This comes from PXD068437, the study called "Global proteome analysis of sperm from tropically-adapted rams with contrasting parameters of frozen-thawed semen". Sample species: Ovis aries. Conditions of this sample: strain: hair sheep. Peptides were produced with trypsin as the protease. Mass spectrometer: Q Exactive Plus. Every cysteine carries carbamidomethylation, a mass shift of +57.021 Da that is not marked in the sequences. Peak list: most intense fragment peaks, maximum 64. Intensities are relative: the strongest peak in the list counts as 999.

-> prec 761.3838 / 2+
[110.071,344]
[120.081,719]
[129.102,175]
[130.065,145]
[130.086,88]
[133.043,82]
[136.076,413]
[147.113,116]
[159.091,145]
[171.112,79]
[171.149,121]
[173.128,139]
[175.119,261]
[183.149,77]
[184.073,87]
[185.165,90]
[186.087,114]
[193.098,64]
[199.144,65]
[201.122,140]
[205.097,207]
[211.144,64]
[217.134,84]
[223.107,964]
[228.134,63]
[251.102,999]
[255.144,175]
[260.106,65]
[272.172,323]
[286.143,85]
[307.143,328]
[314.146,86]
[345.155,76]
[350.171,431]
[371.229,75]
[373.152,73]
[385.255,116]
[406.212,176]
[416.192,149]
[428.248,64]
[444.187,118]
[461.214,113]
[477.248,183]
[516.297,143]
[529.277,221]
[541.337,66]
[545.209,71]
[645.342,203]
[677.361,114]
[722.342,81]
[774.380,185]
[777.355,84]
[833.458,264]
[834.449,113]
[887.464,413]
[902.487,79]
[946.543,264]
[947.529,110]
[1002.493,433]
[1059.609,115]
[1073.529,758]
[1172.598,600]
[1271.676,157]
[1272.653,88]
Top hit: SYVVADLEEMLPR, confident
Mods: none
Calculated monoisotopic mass: 1520.7545 Da
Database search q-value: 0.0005
Termini: one end was not made by the enzyme
Order taken from the database: S1-Y2
Peak assignments: y1 175.12; y2 272.17; y3 385.26; y4 516.30; y5 645.34; y6 774.38; y7 887.46; y8 1002.49; y9 1073.53; y10 1172.60; y11 1271.68; b2 251.10; b3 350.17; y2-NH3 255.14; a2 223.11; int(VA) 171.11; int(VV-CO) 171.15; int(LP-CO) 183.15; int(VV) 199.14; int(LP) 211.14; int(VAD) 286.14; imm. Y 136.08